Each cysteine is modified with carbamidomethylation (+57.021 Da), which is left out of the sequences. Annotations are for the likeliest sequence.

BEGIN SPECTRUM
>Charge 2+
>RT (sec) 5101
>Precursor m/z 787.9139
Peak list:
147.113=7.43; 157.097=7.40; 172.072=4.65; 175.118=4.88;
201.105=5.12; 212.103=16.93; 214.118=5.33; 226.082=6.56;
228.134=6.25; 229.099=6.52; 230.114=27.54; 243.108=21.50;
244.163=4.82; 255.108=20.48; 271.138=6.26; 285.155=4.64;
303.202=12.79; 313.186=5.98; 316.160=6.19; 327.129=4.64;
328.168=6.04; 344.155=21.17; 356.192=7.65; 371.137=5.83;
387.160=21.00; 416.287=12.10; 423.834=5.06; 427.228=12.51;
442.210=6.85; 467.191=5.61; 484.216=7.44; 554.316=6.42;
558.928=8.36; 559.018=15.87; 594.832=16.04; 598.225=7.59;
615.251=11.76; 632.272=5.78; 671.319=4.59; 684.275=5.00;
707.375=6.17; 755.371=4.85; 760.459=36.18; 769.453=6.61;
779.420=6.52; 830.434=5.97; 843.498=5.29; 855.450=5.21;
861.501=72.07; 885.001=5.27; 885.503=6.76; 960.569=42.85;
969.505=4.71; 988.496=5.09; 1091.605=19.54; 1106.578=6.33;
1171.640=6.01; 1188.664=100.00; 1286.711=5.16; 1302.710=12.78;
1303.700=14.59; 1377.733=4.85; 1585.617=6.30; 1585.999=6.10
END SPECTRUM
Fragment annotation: 1188.664 y12, 861.501 y9, 960.569 y10, 760.459 y8, 243.108 int(QN), 387.160 b3, 255.108 b2-18, 1091.605 y11, 212.103 int(NP), 594.832 y12(2+), 303.202 y3, 1302.710 y13, 416.287 y4, 615.251 b5, 598.225 b5-17, 484.216 b4, 147.113 y1, 157.097 int(GV), 442.210 int(NPMV), 229.099 int(PM), 707.375 y14-17(2+), 328.168 int(PMV), 1171.640 y12-17, 467.191 b4-17, 843.498 y9-18, 201.105 int(PM-28)
First choice: (+43.01)-TQNPMVTGTSVLGVK
Assignment confidence: 99%
Modifications: carbamylation on the N-terminus
Explained intensity: 64%
Bond coverage: 9 of 14
From protein: Proteasome subunit beta type-4 (PSMB4, P28070)
Residues: 46-60
Protein's organism: Homo sapiens
Observed mass: 1573.813 Da
Order not shown by the fragments: T1-Q2, G8-V11, G13-V14

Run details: Species of origin: Homo sapiens. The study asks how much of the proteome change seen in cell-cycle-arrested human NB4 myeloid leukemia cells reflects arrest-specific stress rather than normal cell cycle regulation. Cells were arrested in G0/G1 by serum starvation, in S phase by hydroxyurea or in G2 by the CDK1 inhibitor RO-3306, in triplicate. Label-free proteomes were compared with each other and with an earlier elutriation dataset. Conditions of this sample: strain: NB4; material: cells; medium: RPMI-1640; method: label-free nanoLC-MS/MS, Q Exactive, Top10 HCD. Proteins were digested with trypsin. How were the ions fragmented? By HCD.